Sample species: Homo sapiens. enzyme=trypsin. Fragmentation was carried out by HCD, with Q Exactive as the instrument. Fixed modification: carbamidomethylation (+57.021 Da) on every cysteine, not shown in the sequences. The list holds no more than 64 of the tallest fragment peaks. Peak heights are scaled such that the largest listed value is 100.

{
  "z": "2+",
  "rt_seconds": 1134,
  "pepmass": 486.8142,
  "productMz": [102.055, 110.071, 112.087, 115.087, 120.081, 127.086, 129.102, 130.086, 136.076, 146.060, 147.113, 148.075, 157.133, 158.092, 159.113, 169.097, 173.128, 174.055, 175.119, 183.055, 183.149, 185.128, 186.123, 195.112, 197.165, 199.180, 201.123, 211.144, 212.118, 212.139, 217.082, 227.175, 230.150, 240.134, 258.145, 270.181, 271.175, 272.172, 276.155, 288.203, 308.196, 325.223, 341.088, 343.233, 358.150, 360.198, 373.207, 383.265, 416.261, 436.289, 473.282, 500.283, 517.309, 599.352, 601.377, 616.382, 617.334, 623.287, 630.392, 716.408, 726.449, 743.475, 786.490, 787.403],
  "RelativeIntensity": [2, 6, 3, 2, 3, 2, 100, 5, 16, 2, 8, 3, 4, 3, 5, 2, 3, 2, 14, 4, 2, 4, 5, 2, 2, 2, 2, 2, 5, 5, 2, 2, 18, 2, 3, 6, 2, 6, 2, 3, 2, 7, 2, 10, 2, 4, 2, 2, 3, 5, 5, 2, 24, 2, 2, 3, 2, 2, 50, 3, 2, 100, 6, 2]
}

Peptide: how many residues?
8 amino acid residues.

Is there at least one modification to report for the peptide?
No modification to report.

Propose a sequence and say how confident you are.
TKLITQLR 0.99

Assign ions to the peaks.
175.119 y1, 288.203 y2, 416.261 y3, 517.309 y4, 630.392 y5, 743.475 y6, 436.289 y7++, 230.150 b2, 343.233 b3, 158.092 y1-NH3, 271.175 y2-NH3, 500.283 y4-NH3, 726.449 y6-NH3, 212.139 b2-H2O, 325.223 b3-H2O, 270.181 b5-H2O++, 199.180 internal LI-CO, 227.175 internal LI, 112.087 immonium R-NH3

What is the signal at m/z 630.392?
The ion y5 gives the peak at m/z 630.392; it corresponds to the last 5 residues (ITQLR), charge 1+.

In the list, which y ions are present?
y1, y2, y3, y4, y5, y6 and y7.